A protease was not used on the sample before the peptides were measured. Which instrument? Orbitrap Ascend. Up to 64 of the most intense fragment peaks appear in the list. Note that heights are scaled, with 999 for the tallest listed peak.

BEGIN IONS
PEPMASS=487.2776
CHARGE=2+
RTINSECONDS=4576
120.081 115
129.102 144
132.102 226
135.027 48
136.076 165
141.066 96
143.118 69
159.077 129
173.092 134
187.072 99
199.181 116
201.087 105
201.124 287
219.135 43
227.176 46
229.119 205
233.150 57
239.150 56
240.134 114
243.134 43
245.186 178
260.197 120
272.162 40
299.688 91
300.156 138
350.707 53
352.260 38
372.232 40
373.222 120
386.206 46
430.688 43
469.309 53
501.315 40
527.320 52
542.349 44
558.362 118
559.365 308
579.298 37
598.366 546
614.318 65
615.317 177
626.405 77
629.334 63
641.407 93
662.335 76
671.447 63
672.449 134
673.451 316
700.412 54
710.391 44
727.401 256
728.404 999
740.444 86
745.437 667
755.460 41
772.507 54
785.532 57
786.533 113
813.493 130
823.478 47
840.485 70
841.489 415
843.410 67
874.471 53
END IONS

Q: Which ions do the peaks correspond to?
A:
F immonium	120.081
y(1)	132.102
a(2)	201.124
b(2)	229.119
y(5) 2+	299.688
y(6) 2+	373.222
y(4)	501.315
y(5)	598.366
a(6)	700.412
b(6)	728.404
y(6)	745.437
y(7)	874.471

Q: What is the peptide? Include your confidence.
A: VEFPVRNL 0.99

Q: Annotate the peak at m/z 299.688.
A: The signal at m/z 299.688 is annotated y(5) 2+: the last 5 residues (PVRNL), charge 2+.

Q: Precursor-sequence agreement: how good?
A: The mass error is +1.4 ppm, as the calculated m/z is 487.2769.